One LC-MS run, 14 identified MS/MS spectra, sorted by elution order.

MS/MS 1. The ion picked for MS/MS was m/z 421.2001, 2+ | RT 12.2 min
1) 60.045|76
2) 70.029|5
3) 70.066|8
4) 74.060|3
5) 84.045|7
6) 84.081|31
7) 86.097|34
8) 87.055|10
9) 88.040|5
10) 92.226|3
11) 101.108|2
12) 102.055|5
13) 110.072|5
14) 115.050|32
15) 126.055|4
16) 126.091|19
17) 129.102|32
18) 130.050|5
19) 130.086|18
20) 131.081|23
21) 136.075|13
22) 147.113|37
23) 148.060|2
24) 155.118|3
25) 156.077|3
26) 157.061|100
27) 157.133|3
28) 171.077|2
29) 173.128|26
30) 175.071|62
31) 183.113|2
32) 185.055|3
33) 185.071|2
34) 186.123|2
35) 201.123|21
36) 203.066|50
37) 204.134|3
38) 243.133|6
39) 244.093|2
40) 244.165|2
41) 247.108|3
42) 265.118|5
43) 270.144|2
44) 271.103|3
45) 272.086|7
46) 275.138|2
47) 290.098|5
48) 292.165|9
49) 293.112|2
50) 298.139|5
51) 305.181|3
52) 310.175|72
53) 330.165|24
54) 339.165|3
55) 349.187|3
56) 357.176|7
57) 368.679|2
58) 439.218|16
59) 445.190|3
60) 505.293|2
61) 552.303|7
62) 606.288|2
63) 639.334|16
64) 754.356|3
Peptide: SDSLEYK (0.99)
Matched peaks:
ion	m/z
a(1)	60.045
Imm-E-H2O	84.045
Imm-K-NH3	84.081
Imm-L/I	86.097
Imm-D	88.040
Imm-K	101.108
Imm-E	102.055
y(1)-H2O	129.102
y(1)-NH3	130.086
Imm-Y	136.075
y(1)	147.113
int SL-CO	173.128
a(2)	175.071
int SL-H2O	183.113
b(2)-H2O	185.055
int SL	201.123
b(2)	203.066
int LE	243.133
int EY-CO	265.118
b(3)-H2O	272.086
b(3)	290.098
y(2)-H2O	292.165
int EY	293.112
y(2)	310.175
int SLE	330.165
y(6)-H2O++	368.679
y(3)	439.218
int DSLE	445.190
y(4)	552.303
y(5)	639.334
y(6)	754.356

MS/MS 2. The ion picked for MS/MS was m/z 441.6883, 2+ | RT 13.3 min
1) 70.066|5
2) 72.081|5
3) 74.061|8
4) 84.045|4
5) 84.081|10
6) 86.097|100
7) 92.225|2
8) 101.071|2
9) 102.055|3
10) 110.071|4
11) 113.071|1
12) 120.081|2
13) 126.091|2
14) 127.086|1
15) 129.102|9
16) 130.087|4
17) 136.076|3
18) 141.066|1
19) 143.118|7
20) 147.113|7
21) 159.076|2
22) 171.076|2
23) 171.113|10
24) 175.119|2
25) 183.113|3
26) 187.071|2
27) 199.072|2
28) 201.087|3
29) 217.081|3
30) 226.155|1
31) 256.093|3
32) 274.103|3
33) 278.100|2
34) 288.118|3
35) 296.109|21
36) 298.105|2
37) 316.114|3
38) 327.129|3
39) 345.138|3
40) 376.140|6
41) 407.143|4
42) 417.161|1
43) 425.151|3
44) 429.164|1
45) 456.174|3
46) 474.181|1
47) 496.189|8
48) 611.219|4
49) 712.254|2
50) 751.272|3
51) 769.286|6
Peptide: LGTDAEC[+45.9877]K (0.90)
Matched peaks:
ion	m/z
Imm-T	74.061
Imm-E-H2O	84.045
Imm-K-NH3	84.081
Imm-L/I	86.097
Imm-E	102.055
y(1)-H2O	129.102
y(1)-NH3	130.087
int GT-H2O	141.066
a(2)	143.118
y(1)	147.113
int GT	159.076
b(2)	171.113
int DA	187.071
int TD-H2O	199.072
int AE	201.087
int TD	217.081
int GTD-H2O	256.093
int GTD	274.103
y(2)-H2O	278.100
int TDA	288.118
y(2)	296.109
int DAE-H2O	298.105
int DAE	316.114
int GTDA	345.138
y(7)-H2O++	376.140
y(3)-H2O	407.143
int TDAE	417.161
y(3)	425.151
y(4)	496.189
y(5)	611.219
y(7)-H2O	751.272
y(7)	769.286

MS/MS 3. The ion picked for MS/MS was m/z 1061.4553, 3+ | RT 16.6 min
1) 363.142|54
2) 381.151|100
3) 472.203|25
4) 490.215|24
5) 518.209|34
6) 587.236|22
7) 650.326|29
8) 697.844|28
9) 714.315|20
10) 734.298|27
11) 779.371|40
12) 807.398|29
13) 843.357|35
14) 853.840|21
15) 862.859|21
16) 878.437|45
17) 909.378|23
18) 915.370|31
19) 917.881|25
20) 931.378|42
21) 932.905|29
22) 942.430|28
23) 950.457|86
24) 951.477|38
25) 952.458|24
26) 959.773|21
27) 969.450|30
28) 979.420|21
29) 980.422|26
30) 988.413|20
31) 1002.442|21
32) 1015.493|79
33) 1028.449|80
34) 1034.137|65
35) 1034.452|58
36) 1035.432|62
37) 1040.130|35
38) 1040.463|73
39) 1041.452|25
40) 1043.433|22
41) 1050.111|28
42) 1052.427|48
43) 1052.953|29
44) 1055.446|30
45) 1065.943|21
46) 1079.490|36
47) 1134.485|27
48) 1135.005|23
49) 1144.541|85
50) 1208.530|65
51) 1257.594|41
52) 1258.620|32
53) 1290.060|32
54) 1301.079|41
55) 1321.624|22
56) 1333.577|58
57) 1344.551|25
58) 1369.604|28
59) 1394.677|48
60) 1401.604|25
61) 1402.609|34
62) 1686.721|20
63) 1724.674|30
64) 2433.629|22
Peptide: ENHHSFYHEHNYEHIEHVEM(ox)YTQR (0.99)
Matched peaks:
ion	m/z
b(3)-H2O	363.142
b(3)	381.151
a(4)	490.215
b(4)	518.209
b(5)-H2O	587.236
y(5)-CH4SO	650.326
y(5)	714.315
b(6)-H2O	734.298
y(6)	843.357
b(13)-H2O++	853.840
y(7)-CH4SO	878.437
b(7)	915.370
b(14)++	931.378
y(14)++	932.905
y(7)	942.430
y(22)+++	980.422
y(8)-CH4SO	1015.493
b(16)-H2O++	1043.433
b(8)	1052.427
precursor-H2O+++	1055.446
y(8)	1079.490
y(17)++	1134.485
y(9)	1208.530
y(10)	1321.624
y(21)-CH4SO++	1369.604
y(11)-CH4SO	1394.677
y(21)++	1401.604
b(13)	1724.674

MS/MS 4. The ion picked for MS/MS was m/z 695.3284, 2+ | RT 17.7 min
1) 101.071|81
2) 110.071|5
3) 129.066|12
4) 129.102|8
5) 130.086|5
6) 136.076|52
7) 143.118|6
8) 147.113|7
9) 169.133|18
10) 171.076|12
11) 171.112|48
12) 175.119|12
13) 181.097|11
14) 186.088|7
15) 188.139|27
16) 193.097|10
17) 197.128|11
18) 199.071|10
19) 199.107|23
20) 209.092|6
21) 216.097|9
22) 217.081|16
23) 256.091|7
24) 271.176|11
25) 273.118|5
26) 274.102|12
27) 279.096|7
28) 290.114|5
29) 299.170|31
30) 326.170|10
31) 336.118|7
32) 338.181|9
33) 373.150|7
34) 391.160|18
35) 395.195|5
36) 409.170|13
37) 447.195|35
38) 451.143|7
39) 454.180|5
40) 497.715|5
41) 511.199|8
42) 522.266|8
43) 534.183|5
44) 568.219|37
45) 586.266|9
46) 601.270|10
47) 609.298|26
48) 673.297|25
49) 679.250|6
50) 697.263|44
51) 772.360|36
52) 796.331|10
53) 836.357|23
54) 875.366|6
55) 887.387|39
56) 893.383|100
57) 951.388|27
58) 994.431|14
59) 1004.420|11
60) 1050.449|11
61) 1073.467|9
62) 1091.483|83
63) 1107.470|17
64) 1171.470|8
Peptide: LGQPTPVEGGSC[+45.9877]AK (0.90)
Matched peaks:
ion	m/z
Imm-Q	101.071
y(1)-H2O	129.102
y(1)-NH3	130.086
a(2)	143.118
y(1)	147.113
int PV-CO	169.133
b(2)	171.112
int PT-H2O	181.097
int GQ	186.088
int PV	197.128
int PT	199.107
a(3)	271.176
b(3)	299.170
int PVE	326.170
y(9)++	447.195
y(4)	454.180
y(10)++	497.715
y(5)	511.199
y(6)	568.219
y(12)-H2O++	601.270
y(7)-H2O	679.250
y(7)	697.263
y(8)	796.331
y(9)-H2O	875.366
y(9)	893.383
y(10)	994.431
y(11)-H2O	1073.467
y(11)	1091.483
Probably mixed in: TNGYDYSTM(ox)YR [z=2] - y(1) 175.119, b(2) 216.097, b(3) 273.118, y(2) 338.181, y(4) 586.266, y(5) 673.297, y(6) 836.357, y(7) 951.388, y(9) 1171.470

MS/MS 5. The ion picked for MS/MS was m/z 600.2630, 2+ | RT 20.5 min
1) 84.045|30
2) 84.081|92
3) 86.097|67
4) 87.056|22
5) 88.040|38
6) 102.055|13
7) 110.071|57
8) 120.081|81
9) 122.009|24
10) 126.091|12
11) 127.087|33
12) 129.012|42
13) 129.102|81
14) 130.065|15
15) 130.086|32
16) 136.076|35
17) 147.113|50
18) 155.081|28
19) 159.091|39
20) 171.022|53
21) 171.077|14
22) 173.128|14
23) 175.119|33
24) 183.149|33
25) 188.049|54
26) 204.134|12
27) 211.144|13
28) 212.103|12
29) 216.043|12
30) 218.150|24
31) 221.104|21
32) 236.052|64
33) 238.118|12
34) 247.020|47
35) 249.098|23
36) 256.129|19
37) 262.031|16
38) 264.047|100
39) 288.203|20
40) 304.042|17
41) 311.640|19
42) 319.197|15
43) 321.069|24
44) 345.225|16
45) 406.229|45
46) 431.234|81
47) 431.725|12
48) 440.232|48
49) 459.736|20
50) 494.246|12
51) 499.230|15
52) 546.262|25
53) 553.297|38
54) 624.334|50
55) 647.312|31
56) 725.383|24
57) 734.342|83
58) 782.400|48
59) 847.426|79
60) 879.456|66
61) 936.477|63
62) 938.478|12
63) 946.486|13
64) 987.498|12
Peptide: NC[+45.9877]GPGTAFSTAK (0.90)
Matched peaks:
ion	m/z
Imm-K-NH3	84.081
a(1)	87.056
Imm-F	120.081
int GP-CO	127.087
y(1)-H2O	129.102
y(1)-NH3	130.086
y(1)	147.113
int GP	155.081
int GPG	212.103
y(2)	218.150
a(2)	236.052
int PGT-H2O	238.118
b(2)-NH3	247.020
int PGT	256.129
b(2)	264.047
b(3)-NH3	304.042
y(3)	319.197
b(3)	321.069
y(4)	406.229
y(9)++	440.232
y(10)-H2O++	459.736
y(5)	553.297
y(6)	624.334
y(7)	725.383
y(8)	782.400
y(9)	879.456
y(10)	936.477

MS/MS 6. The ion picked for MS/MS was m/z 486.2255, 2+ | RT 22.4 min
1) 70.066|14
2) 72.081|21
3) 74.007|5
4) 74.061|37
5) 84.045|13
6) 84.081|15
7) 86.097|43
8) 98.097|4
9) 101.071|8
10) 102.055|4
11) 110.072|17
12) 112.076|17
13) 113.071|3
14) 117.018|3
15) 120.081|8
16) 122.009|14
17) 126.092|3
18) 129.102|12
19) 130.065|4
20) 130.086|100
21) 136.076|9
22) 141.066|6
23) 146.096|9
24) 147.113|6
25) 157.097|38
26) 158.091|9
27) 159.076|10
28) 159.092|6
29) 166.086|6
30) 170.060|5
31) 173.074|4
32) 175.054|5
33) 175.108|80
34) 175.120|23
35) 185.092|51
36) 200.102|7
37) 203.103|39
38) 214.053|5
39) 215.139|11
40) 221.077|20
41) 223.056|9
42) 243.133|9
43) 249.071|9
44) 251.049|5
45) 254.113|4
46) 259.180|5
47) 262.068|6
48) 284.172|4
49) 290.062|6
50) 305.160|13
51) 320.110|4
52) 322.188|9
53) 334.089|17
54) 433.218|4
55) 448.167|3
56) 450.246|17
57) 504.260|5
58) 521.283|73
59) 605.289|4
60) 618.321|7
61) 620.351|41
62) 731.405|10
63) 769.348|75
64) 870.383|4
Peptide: TTC[+45.9877]VAQFR (0.90)
Matched peaks:
ion	m/z
Imm-V	72.081
a(1)	74.061
Imm-Q-NH3	84.045
Imm-Q	101.071
Imm-F	120.081
y(1)-NH3	158.091
a(2)	175.108
y(1)	175.120
b(2)-H2O	185.092
int AQ	200.102
b(2)	203.103
int C[+45.9877]V-CO	221.077
int TC[+45.9877]-CO	223.056
int C[+45.9877]V	249.071
int TC[+45.9877]	251.049
y(2)-NH3	305.160
int C[+45.9877]VA	320.110
y(2)	322.188
b(3)-H2O	334.089
y(3)-NH3	433.218
int C[+45.9877]VAQ	448.167
y(3)	450.246
y(4)-NH3	504.260
y(4)	521.283
y(5)	620.351
y(6)	769.348

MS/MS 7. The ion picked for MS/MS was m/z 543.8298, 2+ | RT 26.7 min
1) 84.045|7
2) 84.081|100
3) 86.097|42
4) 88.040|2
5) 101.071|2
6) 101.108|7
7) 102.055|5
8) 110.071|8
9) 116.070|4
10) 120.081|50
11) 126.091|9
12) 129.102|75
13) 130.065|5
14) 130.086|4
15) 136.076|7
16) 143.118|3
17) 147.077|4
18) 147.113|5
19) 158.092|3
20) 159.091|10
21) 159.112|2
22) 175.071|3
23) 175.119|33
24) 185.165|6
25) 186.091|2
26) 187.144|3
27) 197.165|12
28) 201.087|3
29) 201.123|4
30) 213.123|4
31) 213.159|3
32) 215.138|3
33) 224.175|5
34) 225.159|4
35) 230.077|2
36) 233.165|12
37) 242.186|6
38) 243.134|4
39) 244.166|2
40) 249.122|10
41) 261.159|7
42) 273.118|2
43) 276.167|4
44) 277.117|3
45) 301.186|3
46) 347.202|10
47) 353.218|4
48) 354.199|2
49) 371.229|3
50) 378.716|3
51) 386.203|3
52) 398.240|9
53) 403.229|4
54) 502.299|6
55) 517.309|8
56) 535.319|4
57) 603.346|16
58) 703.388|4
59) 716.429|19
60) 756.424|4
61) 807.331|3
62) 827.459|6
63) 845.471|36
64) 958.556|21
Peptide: KLELTVLDR (0.99)
Matched peaks:
ion	m/z
Imm-E-H2O	84.045
Imm-K-NH3	84.081
Imm-L/I	86.097
Imm-D	88.040
a(1)	101.108
Imm-E	102.055
y(1)-NH3	158.092
y(1)	175.119
b(2)-H2O	224.175
b(2)-NH3	225.159
b(2)	242.186
y(2)-NH3	273.118
b(3)-H2O	353.218
b(3)-NH3	354.199
b(3)	371.229
y(3)-NH3	386.203
y(3)	403.229
y(4)	502.299
precursor-NH3++	535.319
y(5)	603.346
y(6)	716.429
y(7)-H2O	827.459
y(7)	845.471
y(8)	958.556

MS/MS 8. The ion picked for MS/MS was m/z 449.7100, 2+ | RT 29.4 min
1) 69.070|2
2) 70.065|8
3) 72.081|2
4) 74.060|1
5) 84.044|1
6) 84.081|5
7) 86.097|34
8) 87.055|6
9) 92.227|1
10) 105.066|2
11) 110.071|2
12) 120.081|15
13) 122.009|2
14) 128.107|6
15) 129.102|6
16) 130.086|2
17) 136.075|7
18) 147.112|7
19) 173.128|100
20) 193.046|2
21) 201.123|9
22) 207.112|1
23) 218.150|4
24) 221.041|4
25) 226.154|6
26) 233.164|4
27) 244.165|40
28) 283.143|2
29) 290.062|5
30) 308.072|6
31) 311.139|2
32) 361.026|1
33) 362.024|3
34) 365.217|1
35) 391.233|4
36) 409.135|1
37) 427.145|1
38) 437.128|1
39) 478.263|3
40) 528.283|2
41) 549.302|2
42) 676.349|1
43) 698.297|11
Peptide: SIC[+45.9877]ASFPK (0.90)
Matched peaks:
ion	m/z
Imm-P	70.065
Imm-K-NH3	84.081
Imm-L/I	86.097
Imm-F	120.081
y(1)-H2O	129.102
y(1)-NH3	130.086
y(1)	147.112
a(2)	173.128
int C[+45.9877]A-CO	193.046
b(2)	201.123
int C[+45.9877]A	221.041
y(2)-H2O	226.154
y(2)	244.165
int C[+45.9877]AS-H2O	290.062
int C[+45.9877]AS	308.072
y(3)	391.233
y(4)	478.263
y(5)	549.302
y(6)	698.297

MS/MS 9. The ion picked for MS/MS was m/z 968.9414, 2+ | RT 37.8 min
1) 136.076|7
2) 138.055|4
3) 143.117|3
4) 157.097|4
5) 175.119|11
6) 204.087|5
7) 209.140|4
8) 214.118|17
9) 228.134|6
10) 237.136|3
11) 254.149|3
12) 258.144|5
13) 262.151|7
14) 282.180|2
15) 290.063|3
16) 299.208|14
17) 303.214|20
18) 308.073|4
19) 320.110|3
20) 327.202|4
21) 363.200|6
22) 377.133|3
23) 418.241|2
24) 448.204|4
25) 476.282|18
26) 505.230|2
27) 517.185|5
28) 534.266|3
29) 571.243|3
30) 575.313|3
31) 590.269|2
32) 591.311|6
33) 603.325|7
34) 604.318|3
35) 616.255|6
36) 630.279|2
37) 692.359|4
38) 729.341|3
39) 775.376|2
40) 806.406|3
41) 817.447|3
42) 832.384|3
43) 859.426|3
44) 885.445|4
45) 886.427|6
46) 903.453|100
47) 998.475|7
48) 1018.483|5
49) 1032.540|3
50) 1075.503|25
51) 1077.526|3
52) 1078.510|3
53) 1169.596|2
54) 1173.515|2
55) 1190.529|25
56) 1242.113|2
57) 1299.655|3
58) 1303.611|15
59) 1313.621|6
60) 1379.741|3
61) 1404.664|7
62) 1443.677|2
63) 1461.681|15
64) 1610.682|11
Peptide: VGGLC[+45.9877]GTLDGDPNTDLTSR (0.90)
Matched peaks:
ion	m/z
b(2)	157.097
y(1)	175.119
b(3)	214.118
int GGL	228.134
y(2)	262.151
int C[+45.9877]GT-H2O	290.063
a(4)	299.208
int C[+45.9877]GT	308.073
int GLC[+45.9877]	320.110
b(4)	327.202
y(3)	363.200
int GGLC[+45.9877]	377.133
y(4)	476.282
y(5)	591.311
b(7)-H2O	616.255
y(6)	692.359
b(8)-H2O	729.341
y(7)	806.406
y(8)-H2O	885.445
y(8)-NH3	886.427
y(8)	903.453
y(9)	1018.483
y(10)	1075.503
y(11)-NH3	1173.515
y(11)	1190.529
y(12)	1303.611
y(13)	1404.664
y(14)-H2O	1443.677
y(14)	1461.681
y(15)	1610.682

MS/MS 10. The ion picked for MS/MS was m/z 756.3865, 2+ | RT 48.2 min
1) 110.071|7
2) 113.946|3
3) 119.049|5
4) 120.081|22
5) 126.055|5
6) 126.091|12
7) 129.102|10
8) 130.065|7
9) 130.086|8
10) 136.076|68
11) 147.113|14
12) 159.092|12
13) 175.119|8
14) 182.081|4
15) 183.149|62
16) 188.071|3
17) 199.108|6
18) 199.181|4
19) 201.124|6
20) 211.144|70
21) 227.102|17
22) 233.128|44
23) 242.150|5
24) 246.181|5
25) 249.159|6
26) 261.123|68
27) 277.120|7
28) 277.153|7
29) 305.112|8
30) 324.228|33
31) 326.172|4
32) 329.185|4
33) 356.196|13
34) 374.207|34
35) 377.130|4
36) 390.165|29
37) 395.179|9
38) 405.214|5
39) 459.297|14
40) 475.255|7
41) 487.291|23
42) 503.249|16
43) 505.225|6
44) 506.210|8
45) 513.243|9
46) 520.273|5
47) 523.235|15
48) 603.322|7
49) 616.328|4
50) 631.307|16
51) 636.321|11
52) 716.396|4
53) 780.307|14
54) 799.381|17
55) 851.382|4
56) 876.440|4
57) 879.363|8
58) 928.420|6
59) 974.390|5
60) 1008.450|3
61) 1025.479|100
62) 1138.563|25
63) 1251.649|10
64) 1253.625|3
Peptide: YPILPEYLQC[+45.9877]VK (0.90)
Matched peaks:
ion	m/z
y(1)-H2O	129.102
y(1)-NH3	130.086
Imm-Y	136.076
y(1)	147.113
int PI-CO	183.149
int PE-CO	199.108
int PI	211.144
int PE	227.102
a(2)	233.128
int LQ	242.150
y(2)	246.181
int YL-CO	249.159
b(2)	261.123
int YL	277.153
int PIL	324.228
b(3)-H2O	356.196
b(3)	374.207
int QC[+45.9877]V	377.130
int PEY	390.165
y(3)	395.179
int YLQ	405.214
a(4)	459.297
b(4)	487.291
int LPEY	503.249
y(4)-H2O	505.225
y(4)-NH3	506.210
y(8)++	513.243
y(4)	523.235
int PEYLQ	631.307
y(5)	636.321
int PEYLQC[+45.9877]	780.307
y(6)	799.381
y(7)	928.420
y(8)-NH3	1008.450
y(8)	1025.479
y(9)	1138.563
y(10)	1251.649

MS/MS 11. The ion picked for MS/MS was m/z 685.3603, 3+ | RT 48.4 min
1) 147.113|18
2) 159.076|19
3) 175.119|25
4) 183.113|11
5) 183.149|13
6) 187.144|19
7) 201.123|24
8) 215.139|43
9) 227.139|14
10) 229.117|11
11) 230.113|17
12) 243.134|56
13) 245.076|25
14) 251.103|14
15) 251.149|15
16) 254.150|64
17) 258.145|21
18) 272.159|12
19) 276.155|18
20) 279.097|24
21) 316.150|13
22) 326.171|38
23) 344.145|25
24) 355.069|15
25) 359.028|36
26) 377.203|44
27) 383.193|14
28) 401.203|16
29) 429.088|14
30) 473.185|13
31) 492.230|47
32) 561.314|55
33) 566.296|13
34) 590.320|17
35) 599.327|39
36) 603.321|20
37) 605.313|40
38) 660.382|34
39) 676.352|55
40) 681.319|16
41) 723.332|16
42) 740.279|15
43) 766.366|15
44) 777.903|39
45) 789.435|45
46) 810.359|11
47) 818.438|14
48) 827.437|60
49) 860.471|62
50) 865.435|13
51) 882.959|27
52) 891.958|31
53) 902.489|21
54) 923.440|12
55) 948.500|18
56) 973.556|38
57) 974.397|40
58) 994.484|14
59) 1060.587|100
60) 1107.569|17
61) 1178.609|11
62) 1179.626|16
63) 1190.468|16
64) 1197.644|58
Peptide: GTLEVDELHSLALALDTEK (0.99)
Matched peaks:
ion	m/z
y(1)	147.113
b(2)	159.076
int SL-H2O	183.113
int TL-CO	187.144
int SL	201.123
int TL	215.139
int EV	229.117
int LE	243.134
int DE	245.076
int LH	251.149
b(3)-H2O	254.150
y(2)-H2O	258.145
b(3)	272.159
y(2)	276.155
int EVD	344.145
y(3)	377.203
b(4)-H2O	383.193
b(4)	401.203
int EVDE	473.185
y(4)	492.230
y(11)-H2O++	590.320
y(11)++	599.327
y(5)	605.313
y(6)	676.352
y(14)++	777.903
y(7)	789.435
y(15)-H2O++	818.438
y(15)++	827.437
y(8)	860.471
y(16)-H2O++	882.959
y(16)++	891.958
y(17)++	948.500
y(9)	973.556
b(9)	994.484
y(10)	1060.587
y(11)-H2O	1179.626
y(11)	1197.644

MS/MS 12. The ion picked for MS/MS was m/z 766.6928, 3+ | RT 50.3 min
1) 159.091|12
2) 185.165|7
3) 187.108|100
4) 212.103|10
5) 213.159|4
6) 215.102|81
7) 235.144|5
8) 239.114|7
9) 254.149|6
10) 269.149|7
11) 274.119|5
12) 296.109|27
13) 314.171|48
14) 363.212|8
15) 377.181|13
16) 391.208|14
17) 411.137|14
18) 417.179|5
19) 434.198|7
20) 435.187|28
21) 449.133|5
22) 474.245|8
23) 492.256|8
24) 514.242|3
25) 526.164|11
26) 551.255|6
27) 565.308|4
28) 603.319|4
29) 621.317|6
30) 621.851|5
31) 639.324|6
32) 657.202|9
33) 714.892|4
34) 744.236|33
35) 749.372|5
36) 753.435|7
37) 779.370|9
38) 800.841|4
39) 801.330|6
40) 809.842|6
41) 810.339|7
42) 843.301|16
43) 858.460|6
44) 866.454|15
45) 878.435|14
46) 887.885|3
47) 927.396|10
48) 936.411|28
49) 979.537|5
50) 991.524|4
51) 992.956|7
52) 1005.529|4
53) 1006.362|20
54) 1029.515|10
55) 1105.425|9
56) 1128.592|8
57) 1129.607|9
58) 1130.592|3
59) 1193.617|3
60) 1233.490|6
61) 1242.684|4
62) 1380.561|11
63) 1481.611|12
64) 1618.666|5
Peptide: DVVLPGVHTFQVYVSMDDC[+45.9877]K (0.90)
Matched peaks:
ion	m/z
int VL-CO	185.165
a(2)	187.108
int VL	213.159
b(2)	215.102
int HT	239.114
int PGV	254.149
y(2)	296.109
b(3)	314.171
int TFQ	377.181
int PGVH	391.208
y(3)	411.137
int SMDD	449.133
int PGVHT	492.256
int HTFQ	514.242
y(4)	526.164
int PGVHTF	639.324
y(5)	657.202
y(6)	744.236
y(13)-H2O++	800.841
y(13)-NH3++	801.330
y(13)++	809.842
y(13)++ iso1	810.339
y(7)	843.301
b(16)-NH3++	878.435
y(15)++	887.885
y(16)-H2O++	927.396
y(16)++	936.411
y(17)++	992.956
y(8)	1006.362
y(9)	1105.425
b(11)	1193.617
y(10)	1233.490
y(11)	1380.561
y(12)	1481.611
y(13)	1618.666

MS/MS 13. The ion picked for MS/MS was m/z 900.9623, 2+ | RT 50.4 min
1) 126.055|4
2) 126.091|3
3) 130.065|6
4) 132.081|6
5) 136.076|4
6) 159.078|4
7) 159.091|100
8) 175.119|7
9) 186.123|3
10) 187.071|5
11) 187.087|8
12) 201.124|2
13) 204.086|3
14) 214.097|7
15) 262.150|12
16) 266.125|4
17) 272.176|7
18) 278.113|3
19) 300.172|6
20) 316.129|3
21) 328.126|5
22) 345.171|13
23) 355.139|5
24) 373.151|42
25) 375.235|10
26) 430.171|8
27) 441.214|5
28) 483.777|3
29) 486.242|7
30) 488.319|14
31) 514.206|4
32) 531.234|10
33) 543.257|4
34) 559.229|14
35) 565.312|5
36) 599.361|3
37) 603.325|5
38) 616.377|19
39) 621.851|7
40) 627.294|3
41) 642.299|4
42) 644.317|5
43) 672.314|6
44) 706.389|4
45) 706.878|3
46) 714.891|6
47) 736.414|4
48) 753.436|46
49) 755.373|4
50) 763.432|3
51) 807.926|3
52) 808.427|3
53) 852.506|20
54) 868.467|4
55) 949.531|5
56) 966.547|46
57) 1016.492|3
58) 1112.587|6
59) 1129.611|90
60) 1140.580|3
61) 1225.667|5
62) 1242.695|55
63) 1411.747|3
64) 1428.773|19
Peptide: GEWWLYNVHQLLSR (0.99)
Matched peaks:
ion	m/z
Imm-Y	136.076
a(2)	159.078
Imm-W	159.091
y(1)	175.119
b(2)	187.071
int LS	201.124
y(2)	262.150
int HQ	266.125
int WL-CO	272.176
int YN	278.113
int WL	300.172
int EW	316.129
b(3)-H2O	355.139
b(3)	373.151
y(3)	375.235
y(8)++	483.777
y(4)	488.319
a(4)	531.234
b(4)	559.229
y(9)++	565.312
y(5)	616.377
y(10)++	621.851
a(5)	644.317
b(5)	672.314
y(11)++	714.891
y(6)-NH3	736.414
y(6)	753.436
y(12)++	807.926
y(12)++ iso1	808.427
y(7)	852.506
y(8)	966.547
y(9)-NH3	1112.587
y(9)	1129.611
y(10)-NH3	1225.667
y(10)	1242.695
y(11)-NH3	1411.747
y(11)	1428.773

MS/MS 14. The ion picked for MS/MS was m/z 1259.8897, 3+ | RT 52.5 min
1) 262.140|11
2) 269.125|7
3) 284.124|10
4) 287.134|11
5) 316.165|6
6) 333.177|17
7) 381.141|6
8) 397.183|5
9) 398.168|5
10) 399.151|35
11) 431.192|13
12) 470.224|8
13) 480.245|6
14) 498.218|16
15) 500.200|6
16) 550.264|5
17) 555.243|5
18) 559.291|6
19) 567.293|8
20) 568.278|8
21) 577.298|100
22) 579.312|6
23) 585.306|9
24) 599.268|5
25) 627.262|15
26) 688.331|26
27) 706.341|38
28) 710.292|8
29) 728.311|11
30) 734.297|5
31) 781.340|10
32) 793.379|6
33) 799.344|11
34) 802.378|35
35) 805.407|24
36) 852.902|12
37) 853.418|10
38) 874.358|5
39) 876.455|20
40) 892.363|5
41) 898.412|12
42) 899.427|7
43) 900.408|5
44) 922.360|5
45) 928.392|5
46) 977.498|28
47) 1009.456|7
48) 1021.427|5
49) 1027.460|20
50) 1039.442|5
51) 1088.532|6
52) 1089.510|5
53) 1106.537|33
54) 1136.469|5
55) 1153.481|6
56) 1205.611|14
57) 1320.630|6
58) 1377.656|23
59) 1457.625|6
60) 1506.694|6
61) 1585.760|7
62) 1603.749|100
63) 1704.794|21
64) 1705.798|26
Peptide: GQTQGLC[+45.9877]GTFNSNTQDDFLTPEGDVETAVEPFADK (0.90)
Matched peaks:
ion	m/z
y(2)	262.140
b(3)-H2O	269.125
int PEG	284.124
b(3)	287.134
int PFA	316.165
y(3)	333.177
b(4)-H2O	397.183
b(4)-NH3	398.168
int PEGD	399.151
int SNTQ	431.192
y(4)	480.245
int PEGDV	498.218
y(5)-H2O	559.291
b(6)-H2O	567.293
b(6)-NH3	568.278
y(5)	577.298
b(6)	585.306
int PEGDVE	627.262
y(6)-H2O	688.331
y(6)	706.341
b(7)	734.297
y(15)-H2O++	793.379
y(15)++	802.378
y(7)	805.407
y(16)++	852.902
b(9)-H2O	874.358
y(8)	876.455
b(9)	892.363
y(9)	977.498
b(10)-H2O	1021.427
b(10)	1039.442
y(10)-H2O	1088.532
y(10)-NH3	1089.510
y(10)	1106.537
b(11)	1153.481
y(11)	1205.611
y(12)	1320.630
y(13)	1377.656
y(14)	1506.694
y(15)	1603.749
y(16)	1704.794
y(16) iso1	1705.798

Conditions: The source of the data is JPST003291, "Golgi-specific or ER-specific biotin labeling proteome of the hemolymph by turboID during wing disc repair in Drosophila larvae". The sample was prepared from Drosophila melanogaster. The protease here was trypsin. Fragmentation by HCD; spectra measured on Q Exactive.